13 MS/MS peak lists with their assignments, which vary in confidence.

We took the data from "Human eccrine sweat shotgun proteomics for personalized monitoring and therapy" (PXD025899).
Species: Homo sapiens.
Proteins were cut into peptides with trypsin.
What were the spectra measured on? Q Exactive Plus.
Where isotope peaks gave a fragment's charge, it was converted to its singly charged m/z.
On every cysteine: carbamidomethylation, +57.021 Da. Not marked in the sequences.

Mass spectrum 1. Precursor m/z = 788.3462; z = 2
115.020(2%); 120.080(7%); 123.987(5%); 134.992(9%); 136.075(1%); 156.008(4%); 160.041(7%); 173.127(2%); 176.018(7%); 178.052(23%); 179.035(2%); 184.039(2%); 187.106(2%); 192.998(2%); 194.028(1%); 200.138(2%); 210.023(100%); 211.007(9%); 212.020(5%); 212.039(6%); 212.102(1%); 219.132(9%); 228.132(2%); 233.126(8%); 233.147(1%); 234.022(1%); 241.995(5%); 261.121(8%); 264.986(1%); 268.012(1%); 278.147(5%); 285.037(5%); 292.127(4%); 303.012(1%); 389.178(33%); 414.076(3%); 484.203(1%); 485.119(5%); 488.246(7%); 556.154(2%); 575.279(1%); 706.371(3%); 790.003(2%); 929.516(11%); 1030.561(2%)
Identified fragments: 120.080 -> Imm-F, 389.178 -> b3
Best match: KMEGTSINFCM[+15.9949]EL
Assignment confidence: 50%
Also possible: KM[+15.9949]EGTSINFCMEL (10%)
The site of the modification is ambiguous.
Measured neutral mass: 1574.678 Da

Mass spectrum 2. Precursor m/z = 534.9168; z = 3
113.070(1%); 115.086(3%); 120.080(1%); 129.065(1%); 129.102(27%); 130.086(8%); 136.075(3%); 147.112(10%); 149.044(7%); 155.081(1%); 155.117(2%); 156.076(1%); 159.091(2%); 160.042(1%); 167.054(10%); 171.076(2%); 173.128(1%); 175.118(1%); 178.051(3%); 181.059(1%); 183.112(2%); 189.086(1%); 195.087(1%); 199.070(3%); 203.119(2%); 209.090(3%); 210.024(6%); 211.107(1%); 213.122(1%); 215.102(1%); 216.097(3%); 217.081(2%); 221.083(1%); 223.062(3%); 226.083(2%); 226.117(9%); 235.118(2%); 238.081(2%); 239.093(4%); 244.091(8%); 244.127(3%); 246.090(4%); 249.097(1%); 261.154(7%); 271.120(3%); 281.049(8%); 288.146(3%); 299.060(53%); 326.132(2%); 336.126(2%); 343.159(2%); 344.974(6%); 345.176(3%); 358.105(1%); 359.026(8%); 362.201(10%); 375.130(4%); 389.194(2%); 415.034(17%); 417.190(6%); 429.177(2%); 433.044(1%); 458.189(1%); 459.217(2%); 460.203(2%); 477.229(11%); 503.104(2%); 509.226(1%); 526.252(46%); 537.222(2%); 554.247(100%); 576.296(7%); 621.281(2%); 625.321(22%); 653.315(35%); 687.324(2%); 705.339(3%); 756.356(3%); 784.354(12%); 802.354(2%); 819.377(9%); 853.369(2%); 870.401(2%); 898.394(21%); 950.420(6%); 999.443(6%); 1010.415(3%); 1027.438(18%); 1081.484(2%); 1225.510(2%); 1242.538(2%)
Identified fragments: 129.102 -> y1-H2O, 130.086 -> y1-NH3, 147.112 -> y1, 189.086 -> int. DT-CO, 199.070 -> int. DT-H2O, 215.102 -> int. VD, 216.097 -> int. TN, 217.081 -> int. DT, 226.083 -> int. NE-H2O, 244.091 -> int. NE, 244.127 -> y2-NH3, 246.090 -> int. MN, 261.154 -> y2, 271.120 -> b2-NH3, 288.146 -> b2, 343.159 -> int. NEV, 345.176 -> y3-NH3, 362.201 -> y3, 375.130 -> int. MNE, 389.194 -> a3, 417.190 -> b3, 458.189 -> int. NEVD, 459.217 -> y4-H2O, 460.203 -> y4-NH3, 477.229 -> y4, 526.252 -> a4, 537.222 -> b4-NH3, 554.247 -> b4, 576.296 -> y5, 625.321 -> a5, 653.315 -> b5, 687.324 -> y6-H2O, 705.339 -> y6, 756.356 -> a6, 784.354 -> b6, 802.354 -> y7-NH3, 819.377 -> y7, 870.401 -> a7, 898.394 -> b7, 950.420 -> y8, 999.443 -> a8, 1010.415 -> b8-NH3, 1027.438 -> b8
Best match: MREHVMNEVDTNK
Assignment confidence: 99%
Monoisotopic mass: 1601.7290 Da
Bond coverage: 11 of 12
Species: Homo sapiens
Measured neutral mass: 1601.729 Da

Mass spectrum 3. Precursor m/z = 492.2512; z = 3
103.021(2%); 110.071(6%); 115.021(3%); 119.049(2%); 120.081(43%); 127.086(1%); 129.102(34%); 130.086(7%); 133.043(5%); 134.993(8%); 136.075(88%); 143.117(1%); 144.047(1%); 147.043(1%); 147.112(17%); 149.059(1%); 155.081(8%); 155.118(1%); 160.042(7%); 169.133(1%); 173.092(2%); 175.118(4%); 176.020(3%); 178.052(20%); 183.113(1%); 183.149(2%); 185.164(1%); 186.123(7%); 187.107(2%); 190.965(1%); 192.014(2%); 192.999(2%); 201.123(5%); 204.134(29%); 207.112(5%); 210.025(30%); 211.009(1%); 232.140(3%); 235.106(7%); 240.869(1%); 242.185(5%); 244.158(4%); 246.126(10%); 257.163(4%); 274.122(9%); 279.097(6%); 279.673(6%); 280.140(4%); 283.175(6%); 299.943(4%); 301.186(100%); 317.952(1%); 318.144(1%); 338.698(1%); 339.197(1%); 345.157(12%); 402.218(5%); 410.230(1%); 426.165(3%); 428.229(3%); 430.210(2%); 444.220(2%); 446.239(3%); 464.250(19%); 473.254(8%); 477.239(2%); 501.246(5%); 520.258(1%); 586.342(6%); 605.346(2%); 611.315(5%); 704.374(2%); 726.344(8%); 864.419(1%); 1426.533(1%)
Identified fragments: 120.081 -> Imm-F, 127.086 -> int. PG-CO, 129.102 -> y1-H2O, 130.086 -> y1-NH3, 133.043 -> Imm-C(cam), 136.075 -> Imm-Y, 147.112 -> y1, 155.081 -> int. PG, 186.123 -> y2-H2O, 187.107 -> y2-NH3, 204.134 -> y2, 207.112 -> int. AY-CO, 235.106 -> int. AY, 242.185 -> b2, 246.126 -> int. CL-CO, 274.122 -> int. CL, 279.097 -> int. YD, 283.175 -> y3-H2O, 301.186 -> y3, 318.144 -> int. YPG, 345.157 -> int. CLA, 402.218 -> b3, 426.165 -> int. YDF, 446.239 -> y4-H2O, 464.250 -> y4, 473.254 -> int. KCLA, 586.342 -> b5, 611.315 -> y5, 726.344 -> y6, 864.419 -> b7
Best match: LKCLAYDFYPGK
Assignment confidence: 99%
Monoisotopic mass: 1473.7326 Da
Bond coverage: 9 of 11
Species: Homo sapiens
Measured neutral mass: 1473.732 Da

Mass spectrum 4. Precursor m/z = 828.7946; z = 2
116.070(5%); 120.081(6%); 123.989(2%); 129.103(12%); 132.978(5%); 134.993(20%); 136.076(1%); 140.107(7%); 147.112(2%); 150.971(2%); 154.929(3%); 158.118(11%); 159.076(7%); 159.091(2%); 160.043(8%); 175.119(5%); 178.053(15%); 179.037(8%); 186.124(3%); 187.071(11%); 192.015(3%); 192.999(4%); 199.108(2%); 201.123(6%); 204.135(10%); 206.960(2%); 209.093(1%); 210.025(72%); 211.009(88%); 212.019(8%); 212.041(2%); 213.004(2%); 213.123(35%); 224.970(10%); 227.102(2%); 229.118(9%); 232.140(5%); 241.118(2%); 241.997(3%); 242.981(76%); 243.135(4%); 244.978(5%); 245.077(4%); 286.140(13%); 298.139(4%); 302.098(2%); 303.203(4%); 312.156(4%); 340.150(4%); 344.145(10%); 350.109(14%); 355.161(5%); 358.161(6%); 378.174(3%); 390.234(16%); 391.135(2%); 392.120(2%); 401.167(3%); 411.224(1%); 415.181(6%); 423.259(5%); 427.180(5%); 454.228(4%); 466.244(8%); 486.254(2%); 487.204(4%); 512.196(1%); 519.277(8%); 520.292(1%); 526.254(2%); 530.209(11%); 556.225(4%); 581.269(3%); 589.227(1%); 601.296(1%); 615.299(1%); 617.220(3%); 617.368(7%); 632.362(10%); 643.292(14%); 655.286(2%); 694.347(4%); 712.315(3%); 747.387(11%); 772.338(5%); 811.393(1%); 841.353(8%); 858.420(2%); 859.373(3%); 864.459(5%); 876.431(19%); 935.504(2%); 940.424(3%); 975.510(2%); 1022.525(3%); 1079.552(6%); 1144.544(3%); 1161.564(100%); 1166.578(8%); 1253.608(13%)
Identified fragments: -
Best match: unknown
Measured neutral mass: 1655.575 Da

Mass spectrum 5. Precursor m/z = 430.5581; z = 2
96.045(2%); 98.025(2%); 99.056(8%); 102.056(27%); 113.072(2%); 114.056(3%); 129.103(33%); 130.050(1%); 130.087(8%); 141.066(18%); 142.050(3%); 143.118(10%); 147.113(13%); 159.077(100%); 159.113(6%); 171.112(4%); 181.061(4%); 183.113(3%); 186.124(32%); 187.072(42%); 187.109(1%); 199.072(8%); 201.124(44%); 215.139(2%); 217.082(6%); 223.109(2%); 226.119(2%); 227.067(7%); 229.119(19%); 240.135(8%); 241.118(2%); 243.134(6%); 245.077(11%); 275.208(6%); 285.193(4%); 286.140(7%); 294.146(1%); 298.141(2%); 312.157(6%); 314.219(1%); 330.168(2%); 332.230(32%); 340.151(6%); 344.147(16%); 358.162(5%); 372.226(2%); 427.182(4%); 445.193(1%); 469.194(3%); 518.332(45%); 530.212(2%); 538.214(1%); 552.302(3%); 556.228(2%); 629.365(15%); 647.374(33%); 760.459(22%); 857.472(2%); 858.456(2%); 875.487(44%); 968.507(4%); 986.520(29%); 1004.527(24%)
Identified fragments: -
Best match: none found
Measured neutral mass: 859.102 Da

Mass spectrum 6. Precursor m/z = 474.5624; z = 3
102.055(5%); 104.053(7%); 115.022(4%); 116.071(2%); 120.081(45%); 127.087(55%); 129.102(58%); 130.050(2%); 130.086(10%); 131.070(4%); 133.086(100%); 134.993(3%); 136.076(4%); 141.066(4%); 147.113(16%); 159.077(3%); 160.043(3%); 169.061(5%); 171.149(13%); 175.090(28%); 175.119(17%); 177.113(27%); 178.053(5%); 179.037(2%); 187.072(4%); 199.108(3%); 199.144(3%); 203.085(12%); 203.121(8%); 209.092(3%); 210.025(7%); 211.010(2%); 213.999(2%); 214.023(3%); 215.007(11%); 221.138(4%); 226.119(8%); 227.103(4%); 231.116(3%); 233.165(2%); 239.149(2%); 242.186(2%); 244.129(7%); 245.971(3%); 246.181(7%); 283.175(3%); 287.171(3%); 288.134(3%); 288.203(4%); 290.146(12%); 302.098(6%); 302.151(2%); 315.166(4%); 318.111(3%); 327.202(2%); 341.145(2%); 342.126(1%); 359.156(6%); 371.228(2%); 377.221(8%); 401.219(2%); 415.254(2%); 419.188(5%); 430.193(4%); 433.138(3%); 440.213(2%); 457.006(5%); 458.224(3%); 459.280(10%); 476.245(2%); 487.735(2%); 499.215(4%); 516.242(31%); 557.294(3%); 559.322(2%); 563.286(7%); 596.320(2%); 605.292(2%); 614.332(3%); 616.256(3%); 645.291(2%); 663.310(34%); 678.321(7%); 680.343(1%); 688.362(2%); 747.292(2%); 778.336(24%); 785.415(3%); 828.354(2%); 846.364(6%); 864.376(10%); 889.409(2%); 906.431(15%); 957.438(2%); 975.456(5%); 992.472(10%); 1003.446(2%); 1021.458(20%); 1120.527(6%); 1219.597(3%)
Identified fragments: 102.055 -> Imm-E, 104.053 -> Imm-M, 120.081 -> Imm-F, 175.090 -> a2, 175.119 -> y1, 203.085 -> b2, 290.146 -> y2, 302.151 -> b3, 342.126 -> int. PED, 359.156 -> int. DKD, 401.219 -> b4, 419.188 -> y3, 458.224 -> int. VDKD, 499.215 -> y4-NH3, 663.310 -> y5, 778.336 -> y6, 889.409 -> b8-NH3, 906.431 -> b8, 1003.446 -> y8-H2O, 1021.458 -> y8, 1120.527 -> y9, 1219.597 -> y10
Best match: AMVVDKDFPEDR
Assignment confidence: 99%
Monoisotopic mass: 1420.6657 Da
Bond coverage: 9 of 11
Measured neutral mass: 1420.665 Da

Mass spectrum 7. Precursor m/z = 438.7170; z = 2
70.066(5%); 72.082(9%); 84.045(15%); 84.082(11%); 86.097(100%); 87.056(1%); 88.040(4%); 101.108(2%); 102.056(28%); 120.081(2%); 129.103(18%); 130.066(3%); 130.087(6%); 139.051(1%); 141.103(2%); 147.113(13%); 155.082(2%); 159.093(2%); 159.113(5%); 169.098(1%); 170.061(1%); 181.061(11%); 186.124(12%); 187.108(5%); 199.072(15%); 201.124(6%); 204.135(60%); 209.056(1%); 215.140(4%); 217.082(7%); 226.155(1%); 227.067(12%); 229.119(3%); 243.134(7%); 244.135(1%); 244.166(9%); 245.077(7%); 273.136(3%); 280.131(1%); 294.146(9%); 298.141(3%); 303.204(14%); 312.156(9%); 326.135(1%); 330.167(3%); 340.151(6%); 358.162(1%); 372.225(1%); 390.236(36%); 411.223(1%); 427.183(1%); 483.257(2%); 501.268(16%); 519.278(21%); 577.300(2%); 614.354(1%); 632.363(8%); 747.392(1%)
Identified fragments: 84.045 -> Imm-E-H2O, 84.082 -> Imm-K-NH3, 86.097 -> Imm-L/I, 88.040 -> Imm-D, 101.108 -> Imm-K, 102.056 -> a1, 129.103 -> y1-H2O, 130.087 -> y1-NH3, 147.113 -> y1, 186.124 -> y2-H2O, 187.108 -> y2-NH3, 201.124 -> int. SI, 204.135 -> y2, 215.140 -> a2, 229.119 -> int. ID, 243.134 -> b2, 330.167 -> a3, 340.151 -> b3-H2O, 358.162 -> b3, 501.268 -> y5-H2O, 519.278 -> y5, 747.392 -> y7
Best match: EIDDSIGK
Assignment confidence: 55%
Also possible: DEIDSAVK (10%)
Different peptides fit this precursor.
Measured neutral mass: 875.419 Da

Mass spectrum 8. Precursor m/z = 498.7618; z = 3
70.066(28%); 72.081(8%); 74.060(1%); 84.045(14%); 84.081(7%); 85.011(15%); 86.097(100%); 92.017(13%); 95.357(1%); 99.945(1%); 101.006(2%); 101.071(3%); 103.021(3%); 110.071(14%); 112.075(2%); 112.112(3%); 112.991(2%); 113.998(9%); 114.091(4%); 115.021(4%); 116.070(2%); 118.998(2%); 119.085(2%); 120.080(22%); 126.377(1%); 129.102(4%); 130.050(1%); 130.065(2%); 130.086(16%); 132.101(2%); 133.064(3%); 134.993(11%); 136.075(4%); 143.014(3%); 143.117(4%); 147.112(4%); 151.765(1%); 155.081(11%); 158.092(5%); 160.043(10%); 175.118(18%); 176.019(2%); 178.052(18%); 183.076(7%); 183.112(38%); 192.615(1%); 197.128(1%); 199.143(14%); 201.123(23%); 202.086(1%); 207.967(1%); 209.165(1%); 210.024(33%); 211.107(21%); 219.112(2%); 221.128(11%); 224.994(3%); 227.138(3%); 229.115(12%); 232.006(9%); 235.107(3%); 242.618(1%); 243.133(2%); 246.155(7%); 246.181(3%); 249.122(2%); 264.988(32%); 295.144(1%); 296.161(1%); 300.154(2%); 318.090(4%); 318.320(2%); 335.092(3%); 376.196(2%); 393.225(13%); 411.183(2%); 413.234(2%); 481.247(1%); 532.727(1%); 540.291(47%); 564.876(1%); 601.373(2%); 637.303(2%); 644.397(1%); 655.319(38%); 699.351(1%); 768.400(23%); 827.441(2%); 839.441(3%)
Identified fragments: -
Best match: no confident match
Measured neutral mass: 1493.264 Da

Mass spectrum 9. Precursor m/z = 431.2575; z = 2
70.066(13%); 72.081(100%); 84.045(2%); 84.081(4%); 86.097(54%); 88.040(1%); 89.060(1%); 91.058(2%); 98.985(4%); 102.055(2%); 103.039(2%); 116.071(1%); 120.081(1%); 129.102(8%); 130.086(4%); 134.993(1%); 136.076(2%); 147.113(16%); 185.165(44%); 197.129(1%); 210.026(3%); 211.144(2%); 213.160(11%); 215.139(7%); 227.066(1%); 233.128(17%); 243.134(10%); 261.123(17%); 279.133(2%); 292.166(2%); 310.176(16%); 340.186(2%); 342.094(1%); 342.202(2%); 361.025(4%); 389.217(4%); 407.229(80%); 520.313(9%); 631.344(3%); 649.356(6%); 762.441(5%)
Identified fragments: 70.066 -> Imm-P, 72.081 -> Imm-V, 84.045 -> Imm-E-H2O, 84.081 -> Imm-K-NH3, 86.097 -> Imm-L/I, 102.055 -> Imm-E, 129.102 -> y1-H2O, 130.086 -> y1-NH3, 136.076 -> Imm-Y, 147.113 -> y1, 185.165 -> a2, 211.144 -> int. IP, 213.160 -> b2, 215.139 -> int. LE-CO, 233.128 -> int. PY-CO, 243.134 -> int. LE, 261.123 -> int. PY, 292.166 -> y2-H2O, 310.176 -> y2, 340.186 -> int. EIP, 342.202 -> b3, 389.217 -> y3-H2O, 407.229 -> y3, 520.313 -> y4, 631.344 -> y5-H2O, 649.356 -> y5, 762.441 -> y6
Best match: VLEIPYK
Assignment confidence: 95%
Monoisotopic mass: 860.5008 Da
Bond coverage: 6 of 6
Measured neutral mass: 860.500 Da

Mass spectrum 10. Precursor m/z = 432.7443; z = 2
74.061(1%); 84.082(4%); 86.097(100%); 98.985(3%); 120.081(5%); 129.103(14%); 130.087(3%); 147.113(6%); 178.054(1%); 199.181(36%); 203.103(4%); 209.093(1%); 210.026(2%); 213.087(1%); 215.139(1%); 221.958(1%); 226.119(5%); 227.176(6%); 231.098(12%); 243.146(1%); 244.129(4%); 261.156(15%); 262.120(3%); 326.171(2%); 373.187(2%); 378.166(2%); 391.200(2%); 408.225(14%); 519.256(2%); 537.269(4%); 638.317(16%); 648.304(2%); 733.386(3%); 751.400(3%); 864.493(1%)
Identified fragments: 74.061 -> Imm-T, 84.082 -> Imm-K-NH3, 86.097 -> Imm-L/I, 120.081 -> Imm-F, 129.103 -> y1-H2O, 130.087 -> y1-NH3, 147.113 -> y1, 199.181 -> a2, 203.103 -> int. TE-CO, 213.087 -> int. TE-H2O, 215.139 -> int. LT, 227.176 -> b2, 231.098 -> int. TE, 243.146 -> y2-H2O, 244.129 -> y2-NH3, 261.156 -> y2, 262.120 -> int. FN, 378.166 -> int. TEF, 391.200 -> y3-NH3, 408.225 -> y3, 519.256 -> y4-H2O, 537.269 -> y4, 638.317 -> y5, 733.386 -> y6-H2O, 751.400 -> y6
Best match: LLTEFNK
Assignment confidence: 98%
Monoisotopic mass: 863.4753 Da
Bond coverage: 6 of 6
Measured neutral mass: 863.474 Da

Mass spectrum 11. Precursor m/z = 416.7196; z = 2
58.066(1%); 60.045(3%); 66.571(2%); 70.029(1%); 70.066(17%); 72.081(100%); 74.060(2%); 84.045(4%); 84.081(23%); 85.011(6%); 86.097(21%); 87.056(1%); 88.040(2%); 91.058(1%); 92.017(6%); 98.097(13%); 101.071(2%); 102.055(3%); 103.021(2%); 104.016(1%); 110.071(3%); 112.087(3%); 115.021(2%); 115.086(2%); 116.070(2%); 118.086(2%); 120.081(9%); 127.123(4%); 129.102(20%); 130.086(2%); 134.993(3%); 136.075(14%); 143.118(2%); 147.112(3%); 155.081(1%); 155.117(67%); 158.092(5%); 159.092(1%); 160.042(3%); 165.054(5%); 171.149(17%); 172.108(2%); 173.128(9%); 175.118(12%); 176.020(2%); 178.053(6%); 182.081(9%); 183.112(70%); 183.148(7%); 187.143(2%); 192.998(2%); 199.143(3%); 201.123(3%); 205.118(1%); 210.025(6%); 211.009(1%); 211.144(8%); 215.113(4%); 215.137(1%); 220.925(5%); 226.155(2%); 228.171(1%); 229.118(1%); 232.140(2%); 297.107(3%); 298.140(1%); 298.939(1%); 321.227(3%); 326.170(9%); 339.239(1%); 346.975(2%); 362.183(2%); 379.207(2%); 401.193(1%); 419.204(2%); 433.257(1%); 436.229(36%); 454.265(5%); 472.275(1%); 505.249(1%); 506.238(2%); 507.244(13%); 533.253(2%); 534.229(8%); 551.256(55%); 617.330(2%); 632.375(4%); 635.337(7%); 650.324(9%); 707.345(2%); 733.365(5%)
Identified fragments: -
Best match: none found
Measured neutral mass: 831.425 Da

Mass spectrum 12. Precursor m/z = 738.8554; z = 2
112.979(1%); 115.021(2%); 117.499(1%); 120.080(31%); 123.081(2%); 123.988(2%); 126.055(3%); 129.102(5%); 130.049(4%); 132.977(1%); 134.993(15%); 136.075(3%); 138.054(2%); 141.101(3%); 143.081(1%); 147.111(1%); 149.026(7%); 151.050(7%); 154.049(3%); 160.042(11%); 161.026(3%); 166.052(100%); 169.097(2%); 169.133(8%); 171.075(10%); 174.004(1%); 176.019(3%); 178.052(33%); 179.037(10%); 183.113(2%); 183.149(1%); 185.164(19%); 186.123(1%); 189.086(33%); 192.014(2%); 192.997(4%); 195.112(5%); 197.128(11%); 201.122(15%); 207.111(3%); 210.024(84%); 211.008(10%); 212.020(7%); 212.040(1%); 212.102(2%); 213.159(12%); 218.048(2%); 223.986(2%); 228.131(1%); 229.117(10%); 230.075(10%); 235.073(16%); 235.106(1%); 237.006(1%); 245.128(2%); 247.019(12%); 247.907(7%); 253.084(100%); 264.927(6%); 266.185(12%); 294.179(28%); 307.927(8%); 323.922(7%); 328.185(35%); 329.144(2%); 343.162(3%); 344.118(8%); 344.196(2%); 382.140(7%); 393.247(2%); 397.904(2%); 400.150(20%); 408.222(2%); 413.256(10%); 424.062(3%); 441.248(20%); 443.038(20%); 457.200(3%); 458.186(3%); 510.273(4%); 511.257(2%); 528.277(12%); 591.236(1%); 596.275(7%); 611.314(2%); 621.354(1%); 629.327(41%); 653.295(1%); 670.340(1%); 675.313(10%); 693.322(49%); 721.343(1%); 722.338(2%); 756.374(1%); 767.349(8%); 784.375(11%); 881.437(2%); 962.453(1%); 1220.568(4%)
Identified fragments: -
Best match: unknown
Measured neutral mass: 1475.696 Da

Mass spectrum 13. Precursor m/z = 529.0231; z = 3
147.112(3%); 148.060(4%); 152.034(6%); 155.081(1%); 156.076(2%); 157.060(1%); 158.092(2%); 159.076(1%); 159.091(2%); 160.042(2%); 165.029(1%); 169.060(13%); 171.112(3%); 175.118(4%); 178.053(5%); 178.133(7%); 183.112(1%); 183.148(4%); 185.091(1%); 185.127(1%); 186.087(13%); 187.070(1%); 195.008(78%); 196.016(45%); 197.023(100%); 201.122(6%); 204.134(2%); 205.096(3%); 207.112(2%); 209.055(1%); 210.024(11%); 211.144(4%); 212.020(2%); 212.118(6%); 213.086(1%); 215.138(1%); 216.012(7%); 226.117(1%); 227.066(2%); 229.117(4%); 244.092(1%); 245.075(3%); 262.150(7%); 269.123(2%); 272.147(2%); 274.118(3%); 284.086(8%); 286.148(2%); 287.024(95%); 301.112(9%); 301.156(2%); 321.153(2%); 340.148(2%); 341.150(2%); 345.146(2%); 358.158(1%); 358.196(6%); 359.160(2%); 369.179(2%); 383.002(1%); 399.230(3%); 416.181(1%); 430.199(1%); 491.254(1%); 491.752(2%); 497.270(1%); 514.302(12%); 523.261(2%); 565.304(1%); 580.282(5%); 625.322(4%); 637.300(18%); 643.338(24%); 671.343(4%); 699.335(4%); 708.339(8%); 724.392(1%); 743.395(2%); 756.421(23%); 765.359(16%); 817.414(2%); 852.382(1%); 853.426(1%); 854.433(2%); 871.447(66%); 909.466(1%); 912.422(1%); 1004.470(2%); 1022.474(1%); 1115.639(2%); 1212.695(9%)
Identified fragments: -
Best match: none found
Measured neutral mass: 1584.047 Da